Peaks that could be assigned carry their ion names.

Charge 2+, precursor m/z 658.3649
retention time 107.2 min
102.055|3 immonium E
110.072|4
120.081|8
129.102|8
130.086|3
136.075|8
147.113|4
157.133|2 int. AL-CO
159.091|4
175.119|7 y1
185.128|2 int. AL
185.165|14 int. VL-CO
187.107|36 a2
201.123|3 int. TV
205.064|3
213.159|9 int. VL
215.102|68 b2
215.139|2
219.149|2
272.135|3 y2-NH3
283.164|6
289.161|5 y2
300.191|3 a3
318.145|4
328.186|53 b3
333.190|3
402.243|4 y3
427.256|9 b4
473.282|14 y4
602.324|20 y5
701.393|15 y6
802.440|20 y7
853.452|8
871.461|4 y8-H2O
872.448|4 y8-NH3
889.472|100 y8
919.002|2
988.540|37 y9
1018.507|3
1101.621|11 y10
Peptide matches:
#1 DVLVSTVEALNR (confidence 0.99)
Molecular formula: C56H98N16O20
Theoretical neutral mass: 1314.7143 Da
Error: +0.7 ppm
Intensity explained: 86%
Cleavages seen: 10 of 11
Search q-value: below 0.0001
From protein: Multifunctional fusion protein (secD, A0ABN3ZG29)
Protein's organism: Bacillus atrophaeus
Precursor neutral mass: 1314.715 Da

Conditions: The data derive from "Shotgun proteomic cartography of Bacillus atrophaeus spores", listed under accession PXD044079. The analysed material came from Bacillus atrophaeus ATCC 9372. Experimental condition: strain: ATCC 9372; material: spores; extract: SDS-PAGE single band, trypsin digest. Proteins were subjected to digestion with trypsin. MS/MS acquired on Q Exactive HF.